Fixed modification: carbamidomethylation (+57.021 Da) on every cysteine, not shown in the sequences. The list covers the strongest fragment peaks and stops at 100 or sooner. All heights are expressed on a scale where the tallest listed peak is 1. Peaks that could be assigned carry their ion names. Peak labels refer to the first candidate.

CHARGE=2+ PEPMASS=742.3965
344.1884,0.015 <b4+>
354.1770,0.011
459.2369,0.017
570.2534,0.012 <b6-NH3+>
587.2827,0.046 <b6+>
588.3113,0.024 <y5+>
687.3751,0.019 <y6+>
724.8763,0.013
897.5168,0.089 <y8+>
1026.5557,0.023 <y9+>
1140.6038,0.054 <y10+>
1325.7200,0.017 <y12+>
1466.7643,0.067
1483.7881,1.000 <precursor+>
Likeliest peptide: TGGKNEPLVLNGER (highly likely)
Mods: none; Formula: C62H106N20O22; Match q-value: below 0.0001; Protein: Aminopeptidase N (pepN, P37893); Taxon: Caulobacter vibrioides; Order not fixed by the main ion series: T1-G2, G3-K4, P7-L8, L10-R14

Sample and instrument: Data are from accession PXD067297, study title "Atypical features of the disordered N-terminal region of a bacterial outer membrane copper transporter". The origin of the sample is Caulobacter vibrioides NA1000. Sample conditions: strain: NA1000; medium: PYE. The peptides result from digestion with trypsin. Recorded on timsTOF Pro.